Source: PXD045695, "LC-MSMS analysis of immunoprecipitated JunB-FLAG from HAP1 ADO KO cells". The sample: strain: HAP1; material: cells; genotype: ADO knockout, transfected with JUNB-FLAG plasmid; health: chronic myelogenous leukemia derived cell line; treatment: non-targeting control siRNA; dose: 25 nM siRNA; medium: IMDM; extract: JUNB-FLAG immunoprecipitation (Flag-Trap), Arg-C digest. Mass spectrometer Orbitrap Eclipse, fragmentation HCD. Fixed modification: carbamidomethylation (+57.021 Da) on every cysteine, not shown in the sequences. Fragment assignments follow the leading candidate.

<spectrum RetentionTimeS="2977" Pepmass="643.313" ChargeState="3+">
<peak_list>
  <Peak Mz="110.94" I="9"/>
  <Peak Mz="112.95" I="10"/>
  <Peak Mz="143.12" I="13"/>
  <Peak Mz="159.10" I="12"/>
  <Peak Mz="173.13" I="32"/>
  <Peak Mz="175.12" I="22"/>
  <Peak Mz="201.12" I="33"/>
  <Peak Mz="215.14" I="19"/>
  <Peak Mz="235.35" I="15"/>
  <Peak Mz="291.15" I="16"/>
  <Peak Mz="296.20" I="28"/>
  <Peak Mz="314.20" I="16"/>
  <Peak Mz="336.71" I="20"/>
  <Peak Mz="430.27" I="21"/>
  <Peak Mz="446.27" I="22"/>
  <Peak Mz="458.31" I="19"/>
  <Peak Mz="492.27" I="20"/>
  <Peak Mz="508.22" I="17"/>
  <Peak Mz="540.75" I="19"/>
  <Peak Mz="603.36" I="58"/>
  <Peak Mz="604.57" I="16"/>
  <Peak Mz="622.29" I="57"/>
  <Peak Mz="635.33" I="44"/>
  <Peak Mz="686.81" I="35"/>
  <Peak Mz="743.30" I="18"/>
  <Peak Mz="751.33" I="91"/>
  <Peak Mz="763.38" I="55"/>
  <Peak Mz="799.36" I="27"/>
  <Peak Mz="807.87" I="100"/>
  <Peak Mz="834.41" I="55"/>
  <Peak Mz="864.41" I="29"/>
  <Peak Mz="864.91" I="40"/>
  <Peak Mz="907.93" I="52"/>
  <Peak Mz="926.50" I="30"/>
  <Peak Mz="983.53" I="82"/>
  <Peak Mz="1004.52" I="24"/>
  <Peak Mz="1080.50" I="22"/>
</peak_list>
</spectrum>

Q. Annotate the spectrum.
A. y(1) +R at 175.12, y(4) +LAS at 446.27, y(9) at 1080.50, y(9) 2+ at 540.75, y(10) 2+ +Y at 622.29, y(11) 2+ +E at 686.81, y(12) 2+ +E at 751.33, y(13) 2+ +L at 807.87, y(14) 2+ +L at 864.41, y(15) 2+ +S at 907.93, b(2) +LS at 201.12, b(3) +L at 314.20, y(13)-NH3 2+ at 799.36, b(3)-H2O at 296.20, a(2) at 173.13, y(14) 2+ isotope at 864.91

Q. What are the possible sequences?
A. LSLLEEYGCCKELASR
Estimated probability: 0.99
Alternatives: nothing close
Further peaks fit a co-eluting peptide: VFRSIPPEGLAQSELMR, 3+, precursor 644.01. Ions: b(5) at 603.36, y(6) at 763.38, y(7) at 834.41, b(9) at 983.53, y(9) at 1004.52